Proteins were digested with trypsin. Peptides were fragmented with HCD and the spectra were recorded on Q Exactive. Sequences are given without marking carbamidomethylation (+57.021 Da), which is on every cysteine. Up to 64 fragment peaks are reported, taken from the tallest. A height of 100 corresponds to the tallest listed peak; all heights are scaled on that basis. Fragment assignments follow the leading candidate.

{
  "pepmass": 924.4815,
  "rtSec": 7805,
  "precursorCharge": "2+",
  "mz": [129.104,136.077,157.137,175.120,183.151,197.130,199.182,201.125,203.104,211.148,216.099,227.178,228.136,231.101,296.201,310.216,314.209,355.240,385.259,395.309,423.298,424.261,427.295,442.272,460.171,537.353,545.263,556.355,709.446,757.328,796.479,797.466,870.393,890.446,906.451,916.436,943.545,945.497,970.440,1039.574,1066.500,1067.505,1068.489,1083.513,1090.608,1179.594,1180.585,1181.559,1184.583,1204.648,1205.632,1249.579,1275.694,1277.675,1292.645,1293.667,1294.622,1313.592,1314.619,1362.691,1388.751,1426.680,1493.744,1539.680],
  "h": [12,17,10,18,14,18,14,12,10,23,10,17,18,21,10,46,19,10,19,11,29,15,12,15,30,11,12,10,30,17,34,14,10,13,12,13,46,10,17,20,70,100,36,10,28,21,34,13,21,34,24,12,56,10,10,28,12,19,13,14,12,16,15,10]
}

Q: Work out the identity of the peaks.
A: 175.120: y1 +R, 385.259: y3 +PI, 709.446: y6 +PLN, 796.479: y7 +S, 943.545: y8 +F, 1090.608: y9 +F, 1204.648: y10 +N, 1275.694: y11 +A, 1388.751: y12 +I, 231.101: b2 +TE, 460.171: b4 +ND, 203.104: a2

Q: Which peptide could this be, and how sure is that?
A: {"TENDIANFFSPLNPIR": "secure"}

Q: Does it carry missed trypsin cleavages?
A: None present.

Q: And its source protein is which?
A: Heterogeneous nuclear ribonucleoprotein H3 (HNRNPH3, P31942), residues 207 to 222.

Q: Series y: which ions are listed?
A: y1, y3, y6, y7, y8, y9, y10, y11 and y12.